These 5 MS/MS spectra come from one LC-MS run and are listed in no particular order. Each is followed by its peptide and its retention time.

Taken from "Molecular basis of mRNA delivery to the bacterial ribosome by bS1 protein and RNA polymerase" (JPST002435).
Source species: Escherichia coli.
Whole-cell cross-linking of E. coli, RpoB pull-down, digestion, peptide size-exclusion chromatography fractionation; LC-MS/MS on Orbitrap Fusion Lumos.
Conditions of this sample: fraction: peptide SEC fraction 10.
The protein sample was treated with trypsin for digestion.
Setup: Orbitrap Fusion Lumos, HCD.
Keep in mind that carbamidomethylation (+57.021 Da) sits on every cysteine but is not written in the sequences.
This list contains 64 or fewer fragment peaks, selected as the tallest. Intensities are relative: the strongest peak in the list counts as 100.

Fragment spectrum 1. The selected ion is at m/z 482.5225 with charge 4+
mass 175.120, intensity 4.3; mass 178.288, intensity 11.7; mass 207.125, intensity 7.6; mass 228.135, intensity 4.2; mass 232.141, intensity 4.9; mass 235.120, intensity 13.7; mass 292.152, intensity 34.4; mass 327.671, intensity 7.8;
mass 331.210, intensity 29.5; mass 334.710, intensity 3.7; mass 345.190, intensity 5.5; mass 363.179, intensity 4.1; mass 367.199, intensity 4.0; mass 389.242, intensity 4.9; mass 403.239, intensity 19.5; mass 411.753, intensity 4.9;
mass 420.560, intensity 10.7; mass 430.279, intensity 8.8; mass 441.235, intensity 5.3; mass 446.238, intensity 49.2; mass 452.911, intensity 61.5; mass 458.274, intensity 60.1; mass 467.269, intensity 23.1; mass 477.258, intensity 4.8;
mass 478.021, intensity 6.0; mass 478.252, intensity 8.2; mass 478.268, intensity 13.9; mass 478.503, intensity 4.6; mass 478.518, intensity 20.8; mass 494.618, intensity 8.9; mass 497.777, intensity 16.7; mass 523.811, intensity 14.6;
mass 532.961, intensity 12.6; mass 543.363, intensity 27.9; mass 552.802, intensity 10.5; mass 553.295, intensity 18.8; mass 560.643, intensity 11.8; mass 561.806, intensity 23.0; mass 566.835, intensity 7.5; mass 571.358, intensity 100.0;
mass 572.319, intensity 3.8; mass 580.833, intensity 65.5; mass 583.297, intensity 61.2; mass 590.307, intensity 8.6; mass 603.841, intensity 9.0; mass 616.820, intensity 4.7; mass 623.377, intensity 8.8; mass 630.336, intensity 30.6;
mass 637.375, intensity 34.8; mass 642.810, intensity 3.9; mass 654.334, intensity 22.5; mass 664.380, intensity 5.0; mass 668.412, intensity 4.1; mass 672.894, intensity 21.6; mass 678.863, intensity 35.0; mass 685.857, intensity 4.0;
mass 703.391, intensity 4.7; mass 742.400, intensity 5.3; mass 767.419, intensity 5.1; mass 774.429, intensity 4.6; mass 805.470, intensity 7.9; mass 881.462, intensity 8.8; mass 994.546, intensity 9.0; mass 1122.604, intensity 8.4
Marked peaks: 571.358 b5; 580.833 b10^2+; 452.911 y12^3+; 583.297 y5; 458.274 b4; 446.238 y4; 678.863 y12^2+; 637.375 b11^2+; 292.152 y5^2+; 630.336 y11^2+; 331.210 y3; 543.363 a5; 467.269 b8^2+; 561.806 y10^2+; 654.334 y6; 672.894 b12^2+; 478.518 prec-NH3^4+ isotope; 403.239 b7^2+; 553.295 y10-NH3^2+; 497.777 y9^2+; 523.811 b9^2+; 478.268 prec-NH3^4+; 235.120 int PH; 532.961 b14^3+; 420.560 y11^3+; 552.802 y10-H2O^2+; 994.546 y9; 494.618 b13^3+; 881.462 y8; 430.279 a4; 590.307 int PHQLN; 1122.604 y10; 805.470 b7; 327.671 y6^2+; 207.125 int PH-CO; 478.021 prec-H2O^4+; 345.190 b3; 441.235 y8^2+; 767.419 y7; 664.380 b12-NH3^2+; 232.141 y2; 703.391 int PHQLNI; 175.120 y1; 228.135 int LN; 668.412 b6; 363.179 int PHQ; 572.319 b10-NH3^2+; 334.710 b6^2+
Putative peptide: RTSLIPHQLNIAHDVGR
Certainty: firm, 99%
Recorded at 44.6 min

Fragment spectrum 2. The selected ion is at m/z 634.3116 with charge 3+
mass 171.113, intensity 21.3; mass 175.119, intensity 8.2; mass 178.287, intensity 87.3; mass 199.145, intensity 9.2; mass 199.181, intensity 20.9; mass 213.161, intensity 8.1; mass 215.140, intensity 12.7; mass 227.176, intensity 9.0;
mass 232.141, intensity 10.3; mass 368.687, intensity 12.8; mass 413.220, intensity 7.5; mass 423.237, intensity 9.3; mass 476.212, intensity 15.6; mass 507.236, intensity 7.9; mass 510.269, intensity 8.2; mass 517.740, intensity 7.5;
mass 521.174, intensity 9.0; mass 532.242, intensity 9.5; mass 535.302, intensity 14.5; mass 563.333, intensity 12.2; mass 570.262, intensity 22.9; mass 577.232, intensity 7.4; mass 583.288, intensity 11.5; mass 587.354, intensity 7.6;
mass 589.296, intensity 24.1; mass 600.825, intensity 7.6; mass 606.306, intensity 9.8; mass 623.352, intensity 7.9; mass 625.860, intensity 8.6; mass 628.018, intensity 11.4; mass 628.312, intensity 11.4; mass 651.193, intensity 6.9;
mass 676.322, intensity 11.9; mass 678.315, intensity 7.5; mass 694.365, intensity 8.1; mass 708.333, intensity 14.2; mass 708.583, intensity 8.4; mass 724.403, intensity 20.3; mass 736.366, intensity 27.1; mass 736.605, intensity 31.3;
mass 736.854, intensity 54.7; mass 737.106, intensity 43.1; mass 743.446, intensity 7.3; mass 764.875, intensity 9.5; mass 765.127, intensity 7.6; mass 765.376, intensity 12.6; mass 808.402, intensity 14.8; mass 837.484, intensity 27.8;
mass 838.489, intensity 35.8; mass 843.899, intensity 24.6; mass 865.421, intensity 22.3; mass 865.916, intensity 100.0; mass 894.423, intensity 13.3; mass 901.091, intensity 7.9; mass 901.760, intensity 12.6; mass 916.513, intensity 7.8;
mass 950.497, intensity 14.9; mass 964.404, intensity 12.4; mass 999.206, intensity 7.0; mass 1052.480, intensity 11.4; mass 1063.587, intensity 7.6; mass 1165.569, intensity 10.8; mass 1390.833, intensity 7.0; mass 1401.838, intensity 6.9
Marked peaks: 865.916 y14^2+; 736.366 y6; 589.296 y5; 171.113 b2; 476.212 y4; 950.497 y8; 808.402 y13^2+; 368.687 y6^2+; 583.288 b10^2+; 628.312 prec-H2O^3+; 1052.480 b9; 1165.569 b10; 232.141 y2; 175.119 y1; 1063.587 y9; 600.825 y10^2+; 517.740 b9-H2O^2+
Putative peptide: GIDDNWHLTLFIEN(+0.98)GR
Certainty: good, 95%
Recorded at 91.0 min

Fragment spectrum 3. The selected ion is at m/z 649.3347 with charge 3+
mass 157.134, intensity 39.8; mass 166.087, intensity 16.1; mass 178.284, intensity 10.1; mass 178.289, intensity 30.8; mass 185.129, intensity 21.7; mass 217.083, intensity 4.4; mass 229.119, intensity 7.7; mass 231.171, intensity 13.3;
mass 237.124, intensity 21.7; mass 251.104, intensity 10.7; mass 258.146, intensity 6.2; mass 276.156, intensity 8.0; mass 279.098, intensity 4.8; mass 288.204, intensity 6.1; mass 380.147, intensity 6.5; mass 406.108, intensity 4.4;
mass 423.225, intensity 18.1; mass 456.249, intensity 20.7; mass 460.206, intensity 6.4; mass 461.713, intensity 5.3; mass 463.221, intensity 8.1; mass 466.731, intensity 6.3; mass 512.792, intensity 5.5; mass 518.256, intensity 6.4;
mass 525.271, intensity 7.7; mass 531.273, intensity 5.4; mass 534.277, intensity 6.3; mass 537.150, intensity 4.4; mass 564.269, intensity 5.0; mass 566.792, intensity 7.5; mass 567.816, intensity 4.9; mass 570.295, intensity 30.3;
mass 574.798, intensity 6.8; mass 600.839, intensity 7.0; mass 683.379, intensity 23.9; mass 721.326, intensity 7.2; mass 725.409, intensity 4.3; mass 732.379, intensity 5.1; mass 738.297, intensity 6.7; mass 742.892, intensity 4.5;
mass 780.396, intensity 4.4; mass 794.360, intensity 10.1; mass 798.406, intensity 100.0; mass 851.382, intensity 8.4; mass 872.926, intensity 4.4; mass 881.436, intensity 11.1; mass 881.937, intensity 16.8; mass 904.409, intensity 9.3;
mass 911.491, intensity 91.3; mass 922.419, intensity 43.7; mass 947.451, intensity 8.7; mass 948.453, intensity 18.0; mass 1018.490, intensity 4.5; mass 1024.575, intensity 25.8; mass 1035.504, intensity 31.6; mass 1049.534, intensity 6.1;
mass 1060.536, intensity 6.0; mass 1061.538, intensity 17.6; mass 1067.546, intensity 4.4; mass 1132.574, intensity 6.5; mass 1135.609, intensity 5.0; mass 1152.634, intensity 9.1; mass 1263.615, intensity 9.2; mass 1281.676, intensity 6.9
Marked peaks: 798.406 y6; 911.491 y7; 922.419 b8; 157.134 a2; 1035.504 b9; 570.295 y4; 1024.575 y8; 683.379 y5; 185.129 b2; 456.249 y7^2+; 423.225 y3; 881.937 y14^2+ isotope; 881.436 y14^2+; 251.104 int N(+0.98)Y-CO; 794.360 b7; 904.409 b8-H2O; 1263.615 b11; 1152.634 y9; 463.221 b4; 276.156 y2; 229.119 int LN(+0.98); 1281.676 y10; 380.147 int N(+0.98)YT; 460.206 int TTEQ; 258.146 y2-H2O; 512.792 y8^2+; 1135.609 y9-NH3; 564.269 b5; 567.816 y9-H2O^2+; 279.098 int N(+0.98)Y; 780.396 y6-H2O; 872.926 y14-NH3^2+
Putative peptide: ALN(+0.98)YTTEQILDLFFEK
Certainty: good, 95%
Recorded at 102.5 min

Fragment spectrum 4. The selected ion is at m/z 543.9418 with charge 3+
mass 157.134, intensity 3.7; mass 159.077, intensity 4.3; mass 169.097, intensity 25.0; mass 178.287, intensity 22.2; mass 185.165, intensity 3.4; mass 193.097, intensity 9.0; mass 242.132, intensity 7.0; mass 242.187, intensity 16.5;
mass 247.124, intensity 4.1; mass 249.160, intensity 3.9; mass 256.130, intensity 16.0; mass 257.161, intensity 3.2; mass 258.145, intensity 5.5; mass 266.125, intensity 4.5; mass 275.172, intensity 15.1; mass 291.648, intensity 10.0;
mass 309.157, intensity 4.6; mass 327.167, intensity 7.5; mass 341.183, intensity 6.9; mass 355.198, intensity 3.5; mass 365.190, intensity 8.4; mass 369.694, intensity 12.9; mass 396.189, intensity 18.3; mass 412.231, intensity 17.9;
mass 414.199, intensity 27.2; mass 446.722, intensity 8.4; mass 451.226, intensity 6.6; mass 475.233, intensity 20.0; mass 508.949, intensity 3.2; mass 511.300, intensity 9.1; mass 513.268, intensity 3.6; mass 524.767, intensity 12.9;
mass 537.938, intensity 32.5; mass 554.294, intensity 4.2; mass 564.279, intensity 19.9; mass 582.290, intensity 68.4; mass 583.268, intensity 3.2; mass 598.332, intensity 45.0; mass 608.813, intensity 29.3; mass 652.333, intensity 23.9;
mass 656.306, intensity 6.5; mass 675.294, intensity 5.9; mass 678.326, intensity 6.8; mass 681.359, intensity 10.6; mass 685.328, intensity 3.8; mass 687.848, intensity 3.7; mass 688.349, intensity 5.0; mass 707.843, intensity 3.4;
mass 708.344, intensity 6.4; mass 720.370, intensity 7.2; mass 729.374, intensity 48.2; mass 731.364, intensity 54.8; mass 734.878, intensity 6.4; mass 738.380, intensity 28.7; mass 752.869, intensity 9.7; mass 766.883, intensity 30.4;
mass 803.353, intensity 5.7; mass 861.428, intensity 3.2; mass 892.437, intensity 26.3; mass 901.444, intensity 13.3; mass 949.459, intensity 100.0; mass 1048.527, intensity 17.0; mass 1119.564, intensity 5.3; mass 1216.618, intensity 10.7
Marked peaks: 949.459 y8; 582.290 b7; 731.364 y14^2+; 729.374 y6; 598.332 y5; 537.938 prec-H2O^3+; 766.883 y15^2+; 608.813 y11^2+; 738.380 b9; 414.199 b5; 892.437 y7; 169.097 b2; 652.333 y12^2+; 475.233 y8^2+; 564.279 b7-H2O; 396.189 b5-H2O; 412.231 y3; 1048.527 y9; 256.130 b3; 275.172 y2; 901.444 b10; 524.767 y9^2+; 1216.618 y11; 681.359 b8; 511.300 y4; 365.190 y6^2+; 446.722 y7^2+; 327.167 b4; 720.370 b9-H2O; 678.326 b14^2+; 258.145 y2-NH3; 1119.564 y10; 688.349 y13^2+ isotope; 309.157 b4-H2O; 266.125 int HQ; 159.077 int AS; 554.294 a7; 687.848 y13^2+; 355.198 int SPAV; 257.161 y2-H2O
Putative peptide: PASASPAVGYMSVHQK
Certainty: firm, 99%
Recorded at 37.1 min

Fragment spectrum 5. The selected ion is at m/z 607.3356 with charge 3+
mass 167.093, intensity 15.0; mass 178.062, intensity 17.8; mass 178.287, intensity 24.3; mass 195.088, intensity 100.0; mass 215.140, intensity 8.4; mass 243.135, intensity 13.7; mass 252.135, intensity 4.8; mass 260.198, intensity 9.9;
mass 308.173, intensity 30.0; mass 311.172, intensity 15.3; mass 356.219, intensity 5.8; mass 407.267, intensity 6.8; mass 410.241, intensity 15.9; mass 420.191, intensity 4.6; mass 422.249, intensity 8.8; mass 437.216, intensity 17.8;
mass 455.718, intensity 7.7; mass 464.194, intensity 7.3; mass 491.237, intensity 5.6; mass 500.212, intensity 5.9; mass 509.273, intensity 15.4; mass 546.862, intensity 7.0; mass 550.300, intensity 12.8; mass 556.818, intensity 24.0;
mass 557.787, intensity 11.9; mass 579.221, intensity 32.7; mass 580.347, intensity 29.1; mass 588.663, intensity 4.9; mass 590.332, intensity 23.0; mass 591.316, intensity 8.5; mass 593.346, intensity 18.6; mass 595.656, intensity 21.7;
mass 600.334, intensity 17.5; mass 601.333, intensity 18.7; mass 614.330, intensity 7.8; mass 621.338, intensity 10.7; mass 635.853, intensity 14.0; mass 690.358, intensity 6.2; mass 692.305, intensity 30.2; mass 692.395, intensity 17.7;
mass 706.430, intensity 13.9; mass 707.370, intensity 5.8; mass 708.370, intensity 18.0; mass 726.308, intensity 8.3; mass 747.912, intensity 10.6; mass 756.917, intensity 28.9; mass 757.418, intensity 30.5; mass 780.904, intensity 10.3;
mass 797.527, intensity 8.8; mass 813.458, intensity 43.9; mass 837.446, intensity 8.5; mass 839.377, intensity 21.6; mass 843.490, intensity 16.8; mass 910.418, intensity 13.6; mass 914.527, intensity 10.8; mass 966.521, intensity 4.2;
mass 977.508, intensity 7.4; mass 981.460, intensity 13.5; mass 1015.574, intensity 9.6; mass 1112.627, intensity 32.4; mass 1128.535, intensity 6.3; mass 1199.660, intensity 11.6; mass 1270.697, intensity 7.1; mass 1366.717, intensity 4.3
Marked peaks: 195.088 b2; 813.458 y14^2+; 1112.627 y9; 757.418 y13^2+ isotope; 308.173 b3; 756.917 y13^2+; 556.818 y9^2+; 601.333 prec-H2O^3+; 593.346 y4; 708.370 b7; 437.216 b4; 692.395 y12^2+; 600.334 y10^2+; 843.490 y6; 311.172 b6^2+; 167.093 a2; 635.853 y11^2+; 706.430 y5; 243.135 int IE; 550.300 b5; 557.787 b11^2+; 1199.660 y10; 914.527 y7; 621.338 b6; 747.912 y13-H2O^2+; 780.904 b14^2+; 260.198 y2; 1015.574 y8; 422.249 y6^2+; 837.446 b15^2+; 215.140 int IE-CO; 614.330 b12^2+; 977.508 b10; 1270.697 y11; 407.267 y3; 690.358 b7-H2O; 356.219 int IEL; 707.370 b13^2+
Putative peptide: GHIELASPTAHIWFLK
Certainty: firm, 99%
Recorded at 73.7 min